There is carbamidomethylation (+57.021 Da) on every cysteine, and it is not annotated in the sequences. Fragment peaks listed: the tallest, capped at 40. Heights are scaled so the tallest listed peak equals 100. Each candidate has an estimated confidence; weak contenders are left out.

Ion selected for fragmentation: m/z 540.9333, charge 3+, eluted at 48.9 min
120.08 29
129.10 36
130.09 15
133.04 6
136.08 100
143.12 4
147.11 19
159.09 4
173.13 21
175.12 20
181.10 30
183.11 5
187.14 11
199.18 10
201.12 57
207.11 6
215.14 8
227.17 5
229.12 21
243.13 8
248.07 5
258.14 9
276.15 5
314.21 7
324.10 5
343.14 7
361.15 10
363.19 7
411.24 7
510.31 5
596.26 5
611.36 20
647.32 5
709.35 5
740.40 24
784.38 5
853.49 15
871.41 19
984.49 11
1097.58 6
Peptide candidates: {"YCSLLISHEELEK": "99%"}
Chemical formula: C71H113N17O24S; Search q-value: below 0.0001; Precursor neutral mass: 1619.778 Da
Peak assignments:
y1-H2O 129.10
y1-NH3 130.09
immonium C(cam) 133.04
immonium Y 136.08
y1 147.11
y2-H2O 258.14
y2 276.15
int. SLL 314.21
b2 324.10
int. CSL-H2O 343.14
int. CSL 361.15
y5 647.32
y6 784.38
y7 871.41
y8 984.49
y9 1097.58

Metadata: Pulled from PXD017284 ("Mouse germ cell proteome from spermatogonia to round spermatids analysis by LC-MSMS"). Derived from Mus musculus. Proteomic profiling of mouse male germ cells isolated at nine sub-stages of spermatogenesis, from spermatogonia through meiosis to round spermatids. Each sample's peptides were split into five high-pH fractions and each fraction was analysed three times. Recorded for this sample: material: male germ cells; fraction: fraction 1. Proteins were subjected to digestion with trypsin. Recorded with HCD fragmentation (instrument: Q Exactive HF).